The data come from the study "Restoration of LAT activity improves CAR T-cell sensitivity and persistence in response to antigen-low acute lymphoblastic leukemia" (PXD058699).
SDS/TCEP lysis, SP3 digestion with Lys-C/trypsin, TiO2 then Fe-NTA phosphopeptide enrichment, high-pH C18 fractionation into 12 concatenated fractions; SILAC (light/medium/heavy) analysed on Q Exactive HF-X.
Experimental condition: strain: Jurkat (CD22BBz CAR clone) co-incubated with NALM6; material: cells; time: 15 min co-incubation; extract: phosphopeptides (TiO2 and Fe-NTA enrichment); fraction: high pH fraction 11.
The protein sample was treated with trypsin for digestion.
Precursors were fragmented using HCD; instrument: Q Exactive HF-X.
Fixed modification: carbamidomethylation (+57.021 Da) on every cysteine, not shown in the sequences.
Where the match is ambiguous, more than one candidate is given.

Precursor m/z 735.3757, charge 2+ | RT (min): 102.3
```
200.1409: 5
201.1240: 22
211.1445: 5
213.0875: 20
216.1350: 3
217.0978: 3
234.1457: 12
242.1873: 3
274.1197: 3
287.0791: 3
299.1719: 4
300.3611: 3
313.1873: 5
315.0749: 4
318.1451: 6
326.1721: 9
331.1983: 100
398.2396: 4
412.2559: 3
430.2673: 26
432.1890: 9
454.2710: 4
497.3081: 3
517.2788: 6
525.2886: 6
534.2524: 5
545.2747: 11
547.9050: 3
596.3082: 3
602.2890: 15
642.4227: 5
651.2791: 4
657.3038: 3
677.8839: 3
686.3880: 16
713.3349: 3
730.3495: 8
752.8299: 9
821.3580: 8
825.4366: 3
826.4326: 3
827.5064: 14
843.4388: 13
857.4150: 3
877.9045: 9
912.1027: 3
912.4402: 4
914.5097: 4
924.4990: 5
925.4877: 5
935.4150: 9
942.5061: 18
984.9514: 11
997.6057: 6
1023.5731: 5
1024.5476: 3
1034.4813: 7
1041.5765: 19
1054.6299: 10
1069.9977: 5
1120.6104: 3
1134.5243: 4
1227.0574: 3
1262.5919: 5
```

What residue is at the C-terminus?
That is lysine (K).

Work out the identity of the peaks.
234.15 y2, 331.20 y3, 430.27 y4, 642.42 y6, 827.51 y8, 997.61 y10, 1054.63 y11, 315.07 b2, 216.14 y2-18, 313.19 y3-18, 412.26 y4-18, 217.10 b2-98, 318.15 b3-98, 432.19 b5-98, 545.27 b6-98, 730.35 b8-98, 843.44 b9-98, 942.51 b10-98, 1041.58 b11-98, 287.08 a2, 686.39 precursor-98(2+), 299.17 internal LGQ, 398.24 internal GQLV

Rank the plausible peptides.
S(+79.97)FTGGLGQLVVPSK, 0.95

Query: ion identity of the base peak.
Ion: y3. m/z: 331.1983. Corresponds to the last 3 residues (PSK), charge 1+.

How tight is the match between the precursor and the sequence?
From the calculated m/z, 735.3736, an error of +2.8 ppm follows.